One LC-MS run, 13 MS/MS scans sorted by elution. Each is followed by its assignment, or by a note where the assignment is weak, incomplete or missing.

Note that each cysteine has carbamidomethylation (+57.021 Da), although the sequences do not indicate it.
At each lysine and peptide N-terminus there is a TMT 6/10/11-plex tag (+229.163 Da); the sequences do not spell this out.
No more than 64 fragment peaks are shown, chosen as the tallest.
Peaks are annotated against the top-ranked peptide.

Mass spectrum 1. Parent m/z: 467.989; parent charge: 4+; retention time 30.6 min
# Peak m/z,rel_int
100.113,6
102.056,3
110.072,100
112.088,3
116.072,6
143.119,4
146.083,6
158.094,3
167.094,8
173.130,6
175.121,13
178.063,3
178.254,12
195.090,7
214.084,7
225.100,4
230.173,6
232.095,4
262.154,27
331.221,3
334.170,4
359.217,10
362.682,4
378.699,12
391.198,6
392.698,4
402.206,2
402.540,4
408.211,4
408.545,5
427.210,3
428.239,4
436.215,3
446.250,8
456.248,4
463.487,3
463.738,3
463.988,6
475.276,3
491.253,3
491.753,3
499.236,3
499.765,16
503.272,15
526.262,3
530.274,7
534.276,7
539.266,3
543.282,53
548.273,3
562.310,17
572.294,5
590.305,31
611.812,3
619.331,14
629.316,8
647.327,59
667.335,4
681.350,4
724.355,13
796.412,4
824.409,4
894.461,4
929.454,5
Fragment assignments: [(175.121, "y1"), (262.154, "y2"), (391.198, "y3"), (456.248, "y8(2+)"), (499.765, "y9(2+)"), (543.282, "y10(2+)"), (611.812, "y11(2+)"), (408.211, "y11(3+)"), (359.217, "b1"), (446.250, "b2"), (503.272, "b3"), (590.305, "b4"), (647.327, "b5"), (392.698, "b6(2+)"), (436.215, "b7(2+)"), (158.094, "y1-17"), (530.274, "y4-17"), (667.335, "y5-17"), (334.170, "y5-17(2+)"), (724.355, "y6-17"), (362.682, "y6-17(2+)"), (894.461, "y8-17"), (491.253, "y9-17(2+)"), (534.276, "y10-18(2+)"), (428.239, "b2-18"), (572.294, "b4-18"), (629.316, "b5-18"), (499.236, "b9-18(2+)"), (331.221, "a1"), (475.276, "a3"), (562.310, "a4"), (619.331, "a5"), (463.487, "p-18(4+)"), (463.738, "p-17(4+)"), (167.094, "int. GH-28"), (195.090, "int. GH"), (214.084, "int. SGS-18"), (225.100, "int. HS"), (232.095, "int. SGS"), (102.056, "imm. E"), (110.072, "imm. H"), (112.088, "imm. R-17"), (230.173, "tag ion"), (408.545, "y11(3+) 13C"), (491.753, "y9-17(2+) 13C")]
Sequence: ESGSGHSSGLGHRESR, 0.99
PTMs: only the fixed ones; Formula: C71[13C]4H122N27[15N]O28; Monoisotopic mass: 1867.9088 Da; Explained intensity: 84%; Backbone bonds with an ion: 11 of 15; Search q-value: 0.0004; Organism: Homo sapiens; Neutral mass: 1867.927 Da; Peptide ends: one end was not made by the enzyme

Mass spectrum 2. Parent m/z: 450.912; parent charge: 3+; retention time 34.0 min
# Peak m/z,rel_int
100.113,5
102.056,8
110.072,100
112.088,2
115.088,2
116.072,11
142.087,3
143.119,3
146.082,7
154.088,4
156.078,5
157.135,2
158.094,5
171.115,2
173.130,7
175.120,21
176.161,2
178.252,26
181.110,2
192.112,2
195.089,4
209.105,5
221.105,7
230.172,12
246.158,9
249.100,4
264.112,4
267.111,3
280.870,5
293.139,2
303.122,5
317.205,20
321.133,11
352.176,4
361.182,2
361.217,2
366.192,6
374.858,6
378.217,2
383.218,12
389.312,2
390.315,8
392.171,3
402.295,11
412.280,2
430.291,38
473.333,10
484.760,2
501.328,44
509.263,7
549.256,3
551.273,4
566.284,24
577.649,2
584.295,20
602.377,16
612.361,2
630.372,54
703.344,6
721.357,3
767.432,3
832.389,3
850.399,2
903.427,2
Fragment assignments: nothing assigned
Sequence: unknown
Neutral mass: 1349.714 Da

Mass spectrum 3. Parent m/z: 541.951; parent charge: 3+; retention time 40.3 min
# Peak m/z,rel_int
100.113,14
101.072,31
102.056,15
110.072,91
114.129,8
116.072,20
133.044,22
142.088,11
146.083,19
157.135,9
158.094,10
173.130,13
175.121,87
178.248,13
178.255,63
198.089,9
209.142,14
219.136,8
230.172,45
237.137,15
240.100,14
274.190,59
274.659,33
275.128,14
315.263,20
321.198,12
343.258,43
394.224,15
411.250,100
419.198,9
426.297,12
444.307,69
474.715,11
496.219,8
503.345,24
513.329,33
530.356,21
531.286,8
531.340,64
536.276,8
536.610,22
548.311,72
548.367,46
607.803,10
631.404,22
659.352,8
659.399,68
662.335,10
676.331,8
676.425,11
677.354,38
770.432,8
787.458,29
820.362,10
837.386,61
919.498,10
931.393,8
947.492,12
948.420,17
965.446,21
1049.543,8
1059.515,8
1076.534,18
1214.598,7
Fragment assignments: [(175.121, "y1"), (274.190, "y2"), (411.250, "y3"), (548.311, "y4"), (274.659, "y4(2+)"), (677.354, "y5"), (837.386, "y6"), (419.198, "y6(2+)"), (965.446, "y7"), (343.258, "b1"), (444.307, "b2"), (531.340, "b3"), (659.399, "b4"), (787.458, "b5"), (947.492, "b6"), (1076.534, "b7"), (158.094, "y1-17"), (394.224, "y3-17"), (531.286, "y4-17"), (820.362, "y6-17"), (948.420, "y7-17"), (474.715, "y7-17(2+)"), (426.297, "b2-18"), (513.329, "b3-18"), (770.432, "b5-17"), (1059.515, "b7-17"), (315.263, "a1"), (503.345, "a3"), (631.404, "a4"), (919.498, "a6"), (536.276, "p-17(3+)"), (209.142, "int. HV-28"), (237.137, "int. HV"), (275.128, "int. HH"), (101.072, "imm. Q"), (102.056, "imm. E"), (110.072, "imm. H"), (133.044, "imm. C(cam)"), (230.172, "tag ion")]
Sequence: ITSQQCEHHVR, 0.99
PTMs: only the fixed ones; Formula: C64[13C]4H111N22[15N]O21S; Monoisotopic mass: 1622.8150 Da; Explained intensity: 77%; Backbone bonds with an ion: 10 of 10; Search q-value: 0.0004; Organism: Desulfitobacterium hafniense; Neutral mass: 1622.831 Da; Peptide ends: one end was not made by the enzyme

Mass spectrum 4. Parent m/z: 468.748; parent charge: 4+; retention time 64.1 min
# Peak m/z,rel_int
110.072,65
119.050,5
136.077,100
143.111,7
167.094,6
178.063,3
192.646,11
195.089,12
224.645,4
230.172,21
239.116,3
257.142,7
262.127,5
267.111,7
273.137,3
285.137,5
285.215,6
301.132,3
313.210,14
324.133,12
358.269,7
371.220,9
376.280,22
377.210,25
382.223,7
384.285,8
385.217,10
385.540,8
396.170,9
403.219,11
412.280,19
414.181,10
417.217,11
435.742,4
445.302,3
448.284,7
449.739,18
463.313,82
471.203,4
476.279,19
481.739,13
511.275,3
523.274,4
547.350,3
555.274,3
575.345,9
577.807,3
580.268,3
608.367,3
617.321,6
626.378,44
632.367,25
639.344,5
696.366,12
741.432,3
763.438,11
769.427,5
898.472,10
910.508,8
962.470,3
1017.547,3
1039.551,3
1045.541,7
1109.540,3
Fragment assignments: [(376.280, "y1"), (463.313, "y2"), (626.378, "y3"), (763.438, "y4"), (382.223, "y4(2+)"), (910.508, "y5"), (1039.551, "y6"), (617.321, "y8(2+)"), (377.210, "b1"), (476.279, "b2"), (639.344, "b3"), (696.366, "b4"), (417.217, "b5(2+)"), (962.470, "b6"), (481.739, "b6(2+)"), (1109.540, "b7"), (555.274, "b7(2+)"), (358.269, "y1-18"), (445.302, "y2-18"), (608.367, "y3-18"), (511.275, "y6-18(2+)"), (412.280, "b2-64"), (575.345, "b3-64"), (632.367, "b4-64"), (769.427, "b5-64"), (898.472, "b6-64"), (1045.541, "b7-64"), (448.284, "a2"), (167.094, "int. GH-28"), (195.089, "int. GH"), (239.116, "int. HE-28"), (257.142, "int. FH-28"), (267.111, "int. HE"), (273.137, "int. HY-28"), (285.137, "int. FH"), (301.132, "int. HY"), (324.133, "int. GHE"), (396.170, "int. HEF-18"), (414.181, "int. HEF"), (471.203, "int. GHEF"), (110.072, "imm. H"), (136.077, "imm. Y"), (230.172, "tag ion")]
Sequence: M(ox)VYGHEFHYSK, 0.99
PTMs: oxidation on M1; Formula: C81[13C]8H128N18[15N]2O22S; Monoisotopic mass: 1870.9442 Da; Explained intensity: 82%; Backbone bonds with an ion: 10 of 10; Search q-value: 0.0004; Organism: Desulfitobacterium hafniense; Neutral mass: 1870.963 Da; Peptide ends: one end was not made by the enzyme

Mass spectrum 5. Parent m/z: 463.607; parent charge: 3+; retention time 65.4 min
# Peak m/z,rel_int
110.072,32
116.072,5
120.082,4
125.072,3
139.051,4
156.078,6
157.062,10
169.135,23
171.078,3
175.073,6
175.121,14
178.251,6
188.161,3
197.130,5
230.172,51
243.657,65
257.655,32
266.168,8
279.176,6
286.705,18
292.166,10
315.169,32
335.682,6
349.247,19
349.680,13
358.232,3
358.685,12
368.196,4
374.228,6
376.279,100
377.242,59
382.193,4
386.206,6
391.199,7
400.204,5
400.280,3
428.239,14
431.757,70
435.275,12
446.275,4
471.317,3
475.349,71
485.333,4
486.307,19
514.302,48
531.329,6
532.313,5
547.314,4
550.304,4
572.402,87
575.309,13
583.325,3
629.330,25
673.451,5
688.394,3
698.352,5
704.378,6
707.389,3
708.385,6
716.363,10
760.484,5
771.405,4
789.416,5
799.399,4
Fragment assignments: [(376.279, "y1"), (475.349, "y2"), (572.402, "y3"), (286.705, "y3(2+)"), (673.451, "y4"), (760.484, "y5"), (377.242, "b1"), (514.302, "b2"), (257.655, "b2(2+)"), (629.330, "b3"), (315.169, "b3(2+)"), (716.363, "b4"), (358.685, "b4(2+)"), (698.352, "b4-18"), (349.680, "b4-18(2+)"), (799.399, "b5-18"), (400.204, "b5-18(2+)"), (349.247, "a1"), (486.307, "a2"), (169.135, "int. PV-28"), (197.130, "int. PV"), (110.072, "imm. H"), (120.082, "imm. F"), (230.172, "tag ion")]
Sequence: FHN(deam)STPVK, 0.99
PTMs: deamidation on N3; Formula: C58[13C]8H103N13[15N]2O17; Monoisotopic mass: 1387.7865 Da; Explained intensity: 65%; Backbone bonds with an ion: 7 of 7; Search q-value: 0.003; Organism: Desulfitobacterium hafniense; Neutral mass: 1387.799 Da

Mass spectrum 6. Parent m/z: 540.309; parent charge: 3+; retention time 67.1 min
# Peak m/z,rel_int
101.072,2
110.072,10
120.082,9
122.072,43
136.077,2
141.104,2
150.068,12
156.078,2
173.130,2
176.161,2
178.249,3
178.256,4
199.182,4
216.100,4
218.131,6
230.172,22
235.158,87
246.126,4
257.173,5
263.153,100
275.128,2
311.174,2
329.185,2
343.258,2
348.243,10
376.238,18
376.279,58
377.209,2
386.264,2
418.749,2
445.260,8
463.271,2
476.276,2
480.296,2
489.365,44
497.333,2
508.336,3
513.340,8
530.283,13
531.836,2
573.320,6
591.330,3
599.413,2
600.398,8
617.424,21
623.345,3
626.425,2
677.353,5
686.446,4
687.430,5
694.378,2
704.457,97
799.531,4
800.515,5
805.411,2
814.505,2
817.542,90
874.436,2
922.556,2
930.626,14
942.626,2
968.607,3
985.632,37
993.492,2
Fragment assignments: [(376.279, "y1"), (513.340, "y2"), (257.173, "y2(2+)"), (626.425, "y3"), (814.505, "y5"), (530.283, "b3"), (677.353, "b4"), (805.411, "b5"), (993.492, "b7"), (463.271, "y6-17(2+)"), (874.436, "b6-18"), (101.072, "imm. Q"), (110.072, "imm. H"), (120.082, "imm. F"), (230.172, "tag ion")]
Sequence: GQDFQSTLHK, 0.80
Neutral mass: 1617.905 Da

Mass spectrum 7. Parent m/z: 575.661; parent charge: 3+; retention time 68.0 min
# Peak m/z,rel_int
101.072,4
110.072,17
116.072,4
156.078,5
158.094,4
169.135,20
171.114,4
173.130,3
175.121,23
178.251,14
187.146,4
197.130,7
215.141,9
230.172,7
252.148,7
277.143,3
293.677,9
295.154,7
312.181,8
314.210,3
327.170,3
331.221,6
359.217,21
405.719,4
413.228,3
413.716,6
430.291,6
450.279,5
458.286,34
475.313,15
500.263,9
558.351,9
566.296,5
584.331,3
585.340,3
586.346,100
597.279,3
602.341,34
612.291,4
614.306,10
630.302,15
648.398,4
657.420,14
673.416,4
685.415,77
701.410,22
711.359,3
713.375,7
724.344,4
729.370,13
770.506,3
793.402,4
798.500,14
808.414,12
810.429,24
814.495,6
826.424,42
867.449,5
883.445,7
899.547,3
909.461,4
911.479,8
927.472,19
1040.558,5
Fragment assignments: [(175.121, "y1"), (312.181, "y2"), (413.228, "y3"), (500.263, "y4"), (614.306, "y5"), (713.375, "y6"), (826.424, "y7"), (413.716, "y7(2+)"), (927.472, "y8"), (1040.558, "y9"), (359.217, "b1"), (458.286, "b2"), (586.346, "b3"), (685.415, "b4"), (798.500, "b5"), (899.547, "b6"), (158.094, "y1-17"), (295.154, "y2-17"), (597.279, "y5-17"), (808.414, "y7-18"), (909.461, "y8-18"), (331.221, "a1"), (430.291, "a2"), (558.351, "a3"), (657.420, "a4"), (770.506, "a5"), (187.146, "int. IT-28"), (197.130, "int. IT-18"), (215.141, "int. IT"), (314.210, "int. VIT"), (327.170, "int. P(ox)VN"), (101.072, "imm. Q"), (110.072, "imm. H"), (230.172, "tag ion")]
Sequence: EVQVITP(ox)VNSTHR, 0.70
Neutral mass: 1723.961 Da

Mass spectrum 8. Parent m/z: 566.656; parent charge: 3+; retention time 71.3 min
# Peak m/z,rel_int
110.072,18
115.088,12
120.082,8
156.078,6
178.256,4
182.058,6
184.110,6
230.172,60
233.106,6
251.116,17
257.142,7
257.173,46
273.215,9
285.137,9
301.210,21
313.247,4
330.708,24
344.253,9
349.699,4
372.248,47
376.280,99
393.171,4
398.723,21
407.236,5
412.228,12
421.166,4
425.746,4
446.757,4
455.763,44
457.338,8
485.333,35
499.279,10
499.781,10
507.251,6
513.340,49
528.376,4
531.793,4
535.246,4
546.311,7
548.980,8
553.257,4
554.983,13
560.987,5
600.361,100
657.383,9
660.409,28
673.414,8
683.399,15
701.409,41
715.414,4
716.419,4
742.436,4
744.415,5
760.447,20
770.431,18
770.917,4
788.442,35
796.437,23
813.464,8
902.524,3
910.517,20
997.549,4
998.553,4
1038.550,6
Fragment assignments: [(376.280, "y1"), (513.340, "y2"), (257.173, "y2(2+)"), (660.409, "y3"), (330.708, "y3(2+)"), (813.464, "y4"), (407.236, "y4(2+)"), (910.517, "y5"), (455.763, "y5(2+)"), (997.549, "y6"), (499.279, "y6(2+)"), (301.210, "b1"), (372.248, "b2"), (485.333, "b3"), (600.361, "b4"), (701.409, "b5"), (788.442, "b6"), (1038.550, "b8"), (796.437, "y4-17"), (398.723, "y4-17(2+)"), (683.399, "b5-18"), (770.431, "b6-18"), (273.215, "a1"), (344.253, "a2"), (457.338, "a3"), (673.414, "a5"), (760.447, "a6"), (251.116, "int. PH(ox)"), (257.142, "int. FH-28"), (285.137, "int. FH"), (535.246, "int. PH(ox)FH"), (110.072, "imm. H"), (120.082, "imm. F"), (230.172, "tag ion"), (499.781, "y6(2+) 13C"), (998.553, "y6 13C")]
Sequence: AAIDTSPH(ox)FHK, 0.90
PTMs: oxidation on H8; Formula: C71[13C]8H122N18[15N]2O21; Monoisotopic mass: 1696.9302 Da; Explained intensity: 85%; Backbone bonds with an ion: 10 of 10; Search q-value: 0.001; Organism: Desulfitobacterium hafniense; Neutral mass: 1696.946 Da

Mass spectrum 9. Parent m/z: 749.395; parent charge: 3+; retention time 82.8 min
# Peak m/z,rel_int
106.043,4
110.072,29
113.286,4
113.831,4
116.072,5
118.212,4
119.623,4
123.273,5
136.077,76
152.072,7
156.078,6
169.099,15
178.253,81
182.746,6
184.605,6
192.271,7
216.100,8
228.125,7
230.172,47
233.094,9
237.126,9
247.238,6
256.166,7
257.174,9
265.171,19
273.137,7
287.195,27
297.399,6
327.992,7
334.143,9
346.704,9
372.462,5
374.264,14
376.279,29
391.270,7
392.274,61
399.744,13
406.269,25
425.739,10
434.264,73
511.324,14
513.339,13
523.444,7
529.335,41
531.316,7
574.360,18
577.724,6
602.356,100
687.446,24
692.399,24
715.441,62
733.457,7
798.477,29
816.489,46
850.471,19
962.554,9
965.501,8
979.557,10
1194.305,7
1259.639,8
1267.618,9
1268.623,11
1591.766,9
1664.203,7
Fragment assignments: [(376.279, "y1"), (529.335, "y2"), (265.171, "y2(2+)"), (692.399, "y3"), (346.704, "y3(2+)"), (850.471, "y5"), (425.739, "y5(2+)"), (965.501, "y6"), (1267.618, "y9"), (287.195, "b1"), (434.264, "b2"), (531.316, "b3"), (602.356, "b4"), (715.441, "b5"), (816.489, "b6"), (979.557, "b7"), (511.324, "y2-18"), (798.477, "b6-18"), (406.269, "a2"), (574.360, "a4"), (687.446, "a5"), (169.099, "int. PA"), (216.100, "int. TN"), (110.072, "imm. H"), (136.077, "imm. Y"), (230.172, "tag ion"), (1268.623, "y9 13C")]
Sequence: GFPAITYSTNDSAYH(ox)K, 0.75
Neutral mass: 2245.163 Da

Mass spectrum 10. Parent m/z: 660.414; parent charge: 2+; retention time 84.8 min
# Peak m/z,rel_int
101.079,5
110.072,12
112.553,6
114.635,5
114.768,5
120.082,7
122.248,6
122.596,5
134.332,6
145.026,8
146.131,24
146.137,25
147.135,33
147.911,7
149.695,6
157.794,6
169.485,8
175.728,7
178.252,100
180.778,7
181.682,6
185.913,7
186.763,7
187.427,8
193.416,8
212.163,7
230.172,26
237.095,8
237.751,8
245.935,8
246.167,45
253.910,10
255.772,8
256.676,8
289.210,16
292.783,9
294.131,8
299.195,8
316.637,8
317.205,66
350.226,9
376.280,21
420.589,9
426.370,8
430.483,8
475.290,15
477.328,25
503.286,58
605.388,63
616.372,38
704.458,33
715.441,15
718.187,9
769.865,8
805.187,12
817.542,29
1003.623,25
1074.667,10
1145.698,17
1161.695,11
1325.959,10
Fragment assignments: nothing assigned
Sequence: no peptide assigned
Neutral mass: 1318.813 Da

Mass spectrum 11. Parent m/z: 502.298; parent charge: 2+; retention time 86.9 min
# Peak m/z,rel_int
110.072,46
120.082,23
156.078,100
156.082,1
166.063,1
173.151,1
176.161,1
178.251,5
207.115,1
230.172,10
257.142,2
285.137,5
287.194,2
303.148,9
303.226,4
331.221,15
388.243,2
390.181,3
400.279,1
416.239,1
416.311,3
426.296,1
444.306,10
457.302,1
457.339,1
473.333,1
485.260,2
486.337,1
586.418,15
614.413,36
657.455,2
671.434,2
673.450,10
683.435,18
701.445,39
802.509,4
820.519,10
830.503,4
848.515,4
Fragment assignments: [(156.078, "y1"), (303.148, "y2"), (390.181, "y3"), (331.221, "b1"), (444.306, "b2"), (614.413, "b4"), (701.445, "b5"), (848.515, "b6"), (285.137, "y2-18"), (485.260, "y4-18"), (426.296, "b2-18"), (683.435, "b5-18"), (830.503, "b6-18"), (303.226, "a1"), (416.311, "a2"), (473.333, "a3"), (586.418, "a4"), (673.450, "a5"), (820.519, "a6"), (110.072, "imm. H"), (120.082, "imm. F"), (230.172, "tag ion")]
Sequence: TLGLSFH, 0.95
PTMs: only the fixed ones; Formula: C44[13C]4H75N10[15N]O12; Monoisotopic mass: 1002.5701 Da; Explained intensity: 92%; Backbone bonds with an ion: 5 of 6; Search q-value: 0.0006; Organism: Desulfitobacterium hafniense; Neutral mass: 1002.581 Da; Peptide ends: one end was not made by the enzyme

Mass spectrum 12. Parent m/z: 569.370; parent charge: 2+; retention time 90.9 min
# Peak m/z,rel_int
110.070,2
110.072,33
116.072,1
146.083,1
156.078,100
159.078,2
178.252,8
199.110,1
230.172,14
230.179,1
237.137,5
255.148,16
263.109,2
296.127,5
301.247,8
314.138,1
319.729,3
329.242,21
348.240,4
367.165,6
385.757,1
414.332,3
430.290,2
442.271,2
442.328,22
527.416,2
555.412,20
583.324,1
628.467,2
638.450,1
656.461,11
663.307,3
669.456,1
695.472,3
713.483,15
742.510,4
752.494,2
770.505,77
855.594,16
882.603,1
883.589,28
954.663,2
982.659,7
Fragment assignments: [(156.078, "y1"), (255.148, "y2"), (583.324, "y6"), (329.242, "b1"), (442.328, "b2"), (555.412, "b3"), (656.461, "b4"), (713.483, "b5"), (770.505, "b6"), (883.589, "b7"), (982.659, "b8"), (237.137, "y2-18"), (638.450, "b4-18"), (695.472, "b5-18"), (752.494, "b6-18"), (301.247, "a1"), (414.332, "a2"), (527.416, "a3"), (628.467, "a4"), (742.510, "a6"), (855.594, "a7"), (954.663, "a8"), (159.078, "int. TG"), (110.072, "imm. H"), (230.172, "tag ion")]
Sequence: VILTGGIVH, 0.99
PTMs: only the fixed ones; Formula: C50[13C]4H93N12[15N]O13; Monoisotopic mass: 1136.7120 Da; Explained intensity: 90%; Backbone bonds with an ion: 8 of 8; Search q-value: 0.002; Organism: Desulfitobacterium hafniense; Neutral mass: 1136.725 Da; Peptide ends: one end was not made by the enzyme

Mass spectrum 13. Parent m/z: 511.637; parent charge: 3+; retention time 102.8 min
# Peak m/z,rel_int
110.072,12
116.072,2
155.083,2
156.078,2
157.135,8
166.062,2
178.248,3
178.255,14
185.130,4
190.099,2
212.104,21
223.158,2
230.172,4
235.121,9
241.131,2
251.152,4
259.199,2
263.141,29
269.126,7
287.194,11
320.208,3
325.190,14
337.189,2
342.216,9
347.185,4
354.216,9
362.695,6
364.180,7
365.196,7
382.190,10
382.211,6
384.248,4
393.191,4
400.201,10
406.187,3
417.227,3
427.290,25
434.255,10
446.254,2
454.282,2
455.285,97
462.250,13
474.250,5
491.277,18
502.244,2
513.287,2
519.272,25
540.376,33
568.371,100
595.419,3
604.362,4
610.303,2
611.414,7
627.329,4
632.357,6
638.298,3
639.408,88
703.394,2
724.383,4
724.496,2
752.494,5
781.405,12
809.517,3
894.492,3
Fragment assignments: [(263.141, "y2"), (400.201, "y3"), (513.287, "y4"), (627.329, "y5"), (724.383, "y6"), (362.695, "y6(2+)"), (781.405, "y7"), (894.492, "y8"), (287.194, "b1"), (384.248, "b2"), (455.285, "b3"), (568.371, "b4"), (639.408, "b5"), (752.494, "b6"), (809.517, "b7"), (382.190, "y3-18"), (610.303, "y5-17"), (259.199, "a1"), (427.290, "a3"), (540.376, "a4"), (611.414, "a5"), (724.496, "a6"), (155.083, "int. GP"), (157.135, "int. AI-28"), (185.130, "int. AI"), (212.104, "int. PN"), (223.158, "int. IH-28"), (235.121, "int. HP"), (251.152, "int. IH"), (269.126, "int. GPN"), (325.190, "int. PNI"), (365.196, "int. NIH"), (382.211, "int. LGPN"), (462.250, "int. PNIH"), (110.072, "imm. H"), (230.172, "tag ion")]
Sequence: GPAIALGPNIHPF, 0.99
PTMs: only the fixed ones; Formula: C70[13C]4H114N17[15N]O17; Monoisotopic mass: 1531.8714 Da; Explained intensity: 79%; Backbone bonds with an ion: 11 of 12; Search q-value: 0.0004; Organism: Desulfitobacterium hafniense; Neutral mass: 1531.889 Da; Peptide ends: one end was not made by the enzyme

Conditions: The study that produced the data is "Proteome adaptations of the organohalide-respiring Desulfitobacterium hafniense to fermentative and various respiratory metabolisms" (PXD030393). Organism: Desulfitobacterium hafniense DCB-2. The sample: strain: DCB-2; material: cells; extract: OFF-Gel peptide fraction; fraction: 10. Protease for the digest: trypsin. The instrument was Orbitrap Fusion Lumos, and the fragmentation method was HCD.